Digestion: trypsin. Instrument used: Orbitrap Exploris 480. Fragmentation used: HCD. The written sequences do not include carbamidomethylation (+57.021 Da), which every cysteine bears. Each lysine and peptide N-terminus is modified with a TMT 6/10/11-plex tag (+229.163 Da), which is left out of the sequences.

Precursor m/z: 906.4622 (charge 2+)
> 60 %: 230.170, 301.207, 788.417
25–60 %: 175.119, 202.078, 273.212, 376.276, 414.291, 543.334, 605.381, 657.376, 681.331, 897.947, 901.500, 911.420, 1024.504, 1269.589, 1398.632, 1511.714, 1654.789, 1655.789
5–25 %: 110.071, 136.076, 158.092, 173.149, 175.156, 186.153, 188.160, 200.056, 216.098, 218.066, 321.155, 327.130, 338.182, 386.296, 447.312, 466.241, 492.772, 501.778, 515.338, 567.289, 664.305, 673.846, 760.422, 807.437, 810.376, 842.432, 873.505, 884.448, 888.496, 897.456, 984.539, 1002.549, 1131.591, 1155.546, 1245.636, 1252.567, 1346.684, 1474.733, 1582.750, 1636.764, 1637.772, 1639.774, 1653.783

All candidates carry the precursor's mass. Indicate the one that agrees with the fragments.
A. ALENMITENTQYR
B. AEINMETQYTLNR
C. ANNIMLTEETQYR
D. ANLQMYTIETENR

ALENMITENTQYR, choice A.

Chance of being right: 0.99
Matched peaks:
  136.08 imm. Y
  158.09 y1-NH3
  175.12 y1
  216.10 NT internal
  230.17 whole tag
  273.21 a1
  301.21 b1
  321.16 y2-NH3
  338.18 y2
  386.30 a2
  414.29 b2
  466.24 y3
  515.34 a3
  543.33 b3
  567.29 y4
  657.38 b4
  664.31 y5-NH3
  681.33 y5
  760.42 a5
  788.42 b5
  810.38 y6
  873.51 a6
  897.46 parent-H2O++
  897.95 parent-NH3++
  901.50 b6
  911.42 y7
  984.54 b7-H2O
  1002.55 b7
  1024.50 y8
  1131.59 b8
  1155.55 y9
  1245.64 b9
  1252.57 y10-NH3
  1269.59 y10
  1346.68 b10
  1398.63 y11
  1474.73 b11
  1511.71 y12